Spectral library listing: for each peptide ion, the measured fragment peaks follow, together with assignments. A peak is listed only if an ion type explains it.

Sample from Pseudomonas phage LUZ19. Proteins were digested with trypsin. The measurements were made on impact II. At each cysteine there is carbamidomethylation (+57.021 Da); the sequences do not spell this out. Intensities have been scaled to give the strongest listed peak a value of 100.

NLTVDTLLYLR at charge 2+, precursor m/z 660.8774
1) 200.1356 58 "a(2)"
2) 211.1052 4 "b(2)-NH3"
3) 228.1304 34 "b(2)"
4) 271.1715 3 "y(2)-NH3"
5) 288.1999 5 "y(2)"
6) 311.1671 38 "b(3)-H2O"
7) 316.1460 5 "internal TVD"
8) 329.1773 21 "b(3)"
9) 410.2371 10 "b(4)-H2O"
10) 429.2291 3 "internal LTVD"
11) 434.2330 3 "y(3)-NH3"
12) 451.2634 14 "y(3)"
13) 564.3484 24 "y(4)"
14) 651.8719 4 "precursor-H2O²⁺"
15) 677.4304 14 "y(5)"
16) 778.4799 35 "y(6)"
17) 875.4991 5 "y(7)-H2O"
18) 893.5076 86 "y(7)"
19) 974.5604 3 "y(8)-H2O"
20) 992.5754 66 "y(8)"
21) 1076.6017 3 "y(9)-NH3"
22) 1093.6245 100 "y(9)"
Reliability: 99%